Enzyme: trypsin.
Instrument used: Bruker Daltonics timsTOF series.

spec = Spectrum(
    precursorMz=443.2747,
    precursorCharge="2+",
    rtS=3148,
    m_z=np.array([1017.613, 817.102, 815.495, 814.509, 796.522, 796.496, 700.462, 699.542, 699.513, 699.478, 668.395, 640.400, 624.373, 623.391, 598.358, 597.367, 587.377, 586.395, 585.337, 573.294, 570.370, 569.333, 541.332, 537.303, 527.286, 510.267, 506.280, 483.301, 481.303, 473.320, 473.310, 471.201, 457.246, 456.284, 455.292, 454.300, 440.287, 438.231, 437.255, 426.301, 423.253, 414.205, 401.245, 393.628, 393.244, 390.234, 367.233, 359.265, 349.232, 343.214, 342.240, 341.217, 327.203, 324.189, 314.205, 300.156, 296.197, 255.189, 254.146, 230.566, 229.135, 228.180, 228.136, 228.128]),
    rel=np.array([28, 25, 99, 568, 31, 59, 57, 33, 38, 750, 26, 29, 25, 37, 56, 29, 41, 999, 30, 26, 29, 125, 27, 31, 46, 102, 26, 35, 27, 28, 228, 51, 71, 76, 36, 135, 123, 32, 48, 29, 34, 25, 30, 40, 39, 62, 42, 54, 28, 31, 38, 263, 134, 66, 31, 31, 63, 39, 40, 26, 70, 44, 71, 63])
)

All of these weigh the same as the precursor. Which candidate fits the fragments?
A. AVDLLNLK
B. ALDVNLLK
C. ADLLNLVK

Candidate C: ADLLNLVK. Matching the b and y ions to the spectrum gives 1 for A, 3 for B and 7 for C.

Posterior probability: 0.98
Peak labels: 228.136 [internal LN]; 300.156 [b3]; 327.203 [internal NLV]; 341.217 [internal LLN]; 342.240 [y3-NH3]; 359.265 [y3]; 440.287 [internal LNLV]; 454.300 [internal LLNL]; 456.284 [y4-NH3]; 473.310 [y4]; 527.286 [b5]; 586.395 [y5]; 699.478 [y6]; 796.496 [y7-H2O]; 814.509 [y7]